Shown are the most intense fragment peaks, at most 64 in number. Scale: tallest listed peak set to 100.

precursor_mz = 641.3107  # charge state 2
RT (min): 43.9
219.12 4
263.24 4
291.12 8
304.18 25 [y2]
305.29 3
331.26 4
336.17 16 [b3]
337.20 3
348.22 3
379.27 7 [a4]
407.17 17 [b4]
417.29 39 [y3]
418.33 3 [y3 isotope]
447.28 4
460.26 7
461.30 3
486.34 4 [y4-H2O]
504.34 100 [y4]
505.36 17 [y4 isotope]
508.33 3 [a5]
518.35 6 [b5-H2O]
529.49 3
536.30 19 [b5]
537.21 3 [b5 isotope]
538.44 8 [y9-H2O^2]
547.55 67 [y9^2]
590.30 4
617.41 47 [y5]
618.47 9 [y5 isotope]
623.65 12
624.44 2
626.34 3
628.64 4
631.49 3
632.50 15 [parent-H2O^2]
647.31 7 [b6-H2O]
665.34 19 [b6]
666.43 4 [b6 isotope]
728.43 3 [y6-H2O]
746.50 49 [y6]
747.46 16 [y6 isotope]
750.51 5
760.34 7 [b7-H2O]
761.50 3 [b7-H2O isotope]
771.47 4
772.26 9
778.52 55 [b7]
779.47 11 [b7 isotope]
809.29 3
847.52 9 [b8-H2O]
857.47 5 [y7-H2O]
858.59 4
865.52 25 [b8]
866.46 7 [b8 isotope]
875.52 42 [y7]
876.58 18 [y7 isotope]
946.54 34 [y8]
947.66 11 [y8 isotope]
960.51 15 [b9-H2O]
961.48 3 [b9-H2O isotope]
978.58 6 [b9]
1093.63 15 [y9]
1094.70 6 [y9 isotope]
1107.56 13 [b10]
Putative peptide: GMFAEELSIER (99%)
Chemical formula: C55H88N14O19S; Monoisotopic mass: 1280.6071 Da; Matched intensity: 89%; Backbone bonds with an ion: 9 of 10; Protein match: Uncharacterized protein (Tb10.6k15.1920, Q38AB0); Location: 62-72; Precursor neutral mass: 1280.607 Da

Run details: Derived from Trypanosoma brucei brucei TREU927. Sample conditions: strain: TREU927; material: affinity-purified mitoribosomal small subunit assembly intermediate. Cleavage enzyme: trypsin. The instrument in this experiment was LTQ Orbitrap Elite. Fragments were measured at unit resolution, so match them within 0.5 m/z.